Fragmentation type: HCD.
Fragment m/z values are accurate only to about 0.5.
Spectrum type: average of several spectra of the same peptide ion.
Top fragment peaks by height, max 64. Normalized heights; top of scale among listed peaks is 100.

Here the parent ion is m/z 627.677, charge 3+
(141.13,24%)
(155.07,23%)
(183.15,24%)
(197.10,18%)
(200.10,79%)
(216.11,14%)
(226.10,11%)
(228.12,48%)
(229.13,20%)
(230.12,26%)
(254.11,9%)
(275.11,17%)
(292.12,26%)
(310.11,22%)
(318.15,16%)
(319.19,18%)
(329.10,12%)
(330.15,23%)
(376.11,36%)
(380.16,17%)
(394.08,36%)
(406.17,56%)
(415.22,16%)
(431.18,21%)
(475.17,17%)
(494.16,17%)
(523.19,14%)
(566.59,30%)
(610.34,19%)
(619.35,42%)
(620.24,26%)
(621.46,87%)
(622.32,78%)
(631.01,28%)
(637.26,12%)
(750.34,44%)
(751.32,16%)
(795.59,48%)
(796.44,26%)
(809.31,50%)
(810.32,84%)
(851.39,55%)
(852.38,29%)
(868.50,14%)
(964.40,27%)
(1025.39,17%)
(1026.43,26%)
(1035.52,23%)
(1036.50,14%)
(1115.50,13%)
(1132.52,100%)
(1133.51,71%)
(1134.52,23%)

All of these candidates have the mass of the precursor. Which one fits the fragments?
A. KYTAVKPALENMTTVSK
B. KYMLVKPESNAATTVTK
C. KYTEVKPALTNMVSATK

The answer is C. Count the b and y ions that match: 3 for A, 7 for B and 14 for C.

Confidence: 0.98
Annotated peaks:
y3+	319.19
y4+	406.17
y7+	750.34
y8+	851.39
y9+	964.40
y10+	1035.52
y11+	1132.52
y12++	631.01
y15++	795.59
b2+	292.12
b3++	197.10
y2-H2O+	230.12
y11-NH3+	1115.50
b2-NH3+	275.11
b3-NH3+ or y7++	376.11
b10++ or y11++	566.59
y7+ iso1	751.32
y8+ iso1	852.38
y10+ iso1	1036.50
y11+ iso1	1133.51